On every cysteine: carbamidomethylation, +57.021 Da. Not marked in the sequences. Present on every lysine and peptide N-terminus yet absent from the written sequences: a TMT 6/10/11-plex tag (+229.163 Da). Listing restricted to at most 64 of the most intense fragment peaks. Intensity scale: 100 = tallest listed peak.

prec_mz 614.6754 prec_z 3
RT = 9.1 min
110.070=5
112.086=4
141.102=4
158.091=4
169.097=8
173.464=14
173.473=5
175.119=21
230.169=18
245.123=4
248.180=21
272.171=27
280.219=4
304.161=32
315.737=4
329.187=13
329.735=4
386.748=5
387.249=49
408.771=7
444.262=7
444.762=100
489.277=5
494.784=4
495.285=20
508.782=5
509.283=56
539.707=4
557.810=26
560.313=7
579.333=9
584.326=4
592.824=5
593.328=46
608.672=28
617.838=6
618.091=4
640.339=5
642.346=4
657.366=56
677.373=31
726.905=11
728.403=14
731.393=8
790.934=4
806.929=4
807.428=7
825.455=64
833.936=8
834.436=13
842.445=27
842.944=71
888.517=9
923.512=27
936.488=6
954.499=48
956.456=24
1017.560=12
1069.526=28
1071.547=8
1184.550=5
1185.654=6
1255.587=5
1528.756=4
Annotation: immonium R-NH3 (112.086) | internal PA-CO (141.102) | y1-NH3 (158.091) | internal PA (169.097) | y1 (175.119) | cleaved tag (230.169) | y2-NH3 (245.123) | y6^2 (329.187) | b2^2 (329.735) | b3^2 (387.249) | b4^2 (444.762) | y4 (489.277) | b5^2 (509.283) | b6^2 (557.810) | y5 (560.313) | b7-H2O^2 (584.326) | b7^2 (593.328) | prec-H2O^3 (608.672) | y6-NH3 (640.339) | y6 (657.366) | b9^2 (677.373) | b10^2 (726.905) | y7 (728.403) | b11^2 (790.934) | y8 (825.455) | b4 (888.517) | y9-H2O (936.488) | y9 (954.499) | b5 (1017.560) | y10 (1069.526) | y11 (1184.550) | b7 (1185.654) | y12 (1255.587)
Matches:
- KADDEPAPAVQSR - 99%
Theoretical neutral mass: 1841.0049 Da | Mass error: -0.3 ppm | Bonds covered: 12 of 12 | Protein match: Uncharacterized protein (CTHT_0003400, G0RZL7) | Protein positions: 10-22 | Species: Chaetomium thermophilum | Neutral mass: 1841.004 Da

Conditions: This one is from Thermochaetoides thermophila. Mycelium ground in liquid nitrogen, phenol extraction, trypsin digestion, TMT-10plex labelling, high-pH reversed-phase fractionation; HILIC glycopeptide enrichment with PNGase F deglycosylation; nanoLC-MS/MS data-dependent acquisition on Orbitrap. Proteolysis was carried out with trypsin. Acquisition: HCD on Q Exactive Plus.